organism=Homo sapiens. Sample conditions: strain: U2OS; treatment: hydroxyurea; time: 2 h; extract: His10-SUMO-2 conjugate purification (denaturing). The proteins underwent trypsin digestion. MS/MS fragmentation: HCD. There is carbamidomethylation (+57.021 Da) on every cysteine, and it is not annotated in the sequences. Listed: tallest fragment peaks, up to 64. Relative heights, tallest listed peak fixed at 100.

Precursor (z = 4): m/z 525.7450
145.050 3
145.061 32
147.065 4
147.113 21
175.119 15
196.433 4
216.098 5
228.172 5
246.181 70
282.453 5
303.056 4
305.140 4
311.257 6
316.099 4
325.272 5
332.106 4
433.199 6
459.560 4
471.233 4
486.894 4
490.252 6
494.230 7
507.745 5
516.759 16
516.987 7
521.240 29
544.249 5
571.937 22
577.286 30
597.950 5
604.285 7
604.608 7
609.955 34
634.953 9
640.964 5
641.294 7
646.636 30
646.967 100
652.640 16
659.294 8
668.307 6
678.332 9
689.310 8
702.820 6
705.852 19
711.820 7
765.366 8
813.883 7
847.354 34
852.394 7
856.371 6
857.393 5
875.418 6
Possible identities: {"GSQNSSEHRPPASSTSEDVK": "99%"}
Chemical formula: C83H134N28O36 | Monoisotopic mass: 2098.9516 Da | Cleavages seen: 12 of 19 | Protein's organism: Homo sapiens | Neutral mass: 2098.951 Da
Peaks accounted for: y2 at 246.181, y17^3 at 609.955, b2 at 145.061, y5 at 577.286, precursor-H2O^4 at 521.240, y16^3 at 571.937, y1 at 147.113, y13^2 at 705.852, y18^3 at 652.640, y6 at 678.332, b13-H2O^2 at 659.294, y7 at 765.366, y15^2 at 813.883, y8 at 852.394, b14^2 at 711.820, b13^2 at 668.307, b14-H2O^2 at 702.820, y4 at 490.252, internal SQ at 216.098, y2-H2O at 228.172, internal SED at 332.106